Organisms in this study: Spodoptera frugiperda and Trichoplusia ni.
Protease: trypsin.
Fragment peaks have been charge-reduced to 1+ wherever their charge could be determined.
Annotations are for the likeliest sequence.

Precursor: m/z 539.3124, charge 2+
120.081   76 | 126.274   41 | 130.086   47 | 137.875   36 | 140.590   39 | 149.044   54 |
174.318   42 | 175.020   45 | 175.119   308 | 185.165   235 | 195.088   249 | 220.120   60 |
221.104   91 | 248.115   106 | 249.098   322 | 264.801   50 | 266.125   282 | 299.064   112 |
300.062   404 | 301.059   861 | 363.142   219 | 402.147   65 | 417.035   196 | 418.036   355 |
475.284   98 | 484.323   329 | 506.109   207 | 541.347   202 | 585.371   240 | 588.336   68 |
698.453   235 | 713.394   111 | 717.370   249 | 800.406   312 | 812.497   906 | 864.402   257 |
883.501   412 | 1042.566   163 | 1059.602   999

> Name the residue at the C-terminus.
Arginine, written R.

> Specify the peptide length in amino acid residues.
A total of 9 residues.

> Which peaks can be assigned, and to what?
175.119 -> y1 +R, 484.323 -> y4 +PLV, 585.371 -> y5 +T, 698.453 -> y6 +L, 812.497 -> y7 +N, 475.284 -> y8++ +H, 266.125 -> b2 +QH, 248.115 -> b2-H2O, 249.098 -> b2-NH3, 363.142 -> b3-NH3

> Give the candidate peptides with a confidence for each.
QHNLTPLVR
Confidence in the match: 0.99

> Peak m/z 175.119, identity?
m/z 175.119 is identified as y1, representing the last residue (R), charge 1+.

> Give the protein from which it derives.
3-ketoacyl-CoA thiolase, mitochondrial-like (LOC113502219, A0A7E5WH75, Trichoplusia ni), residues 274 to 282.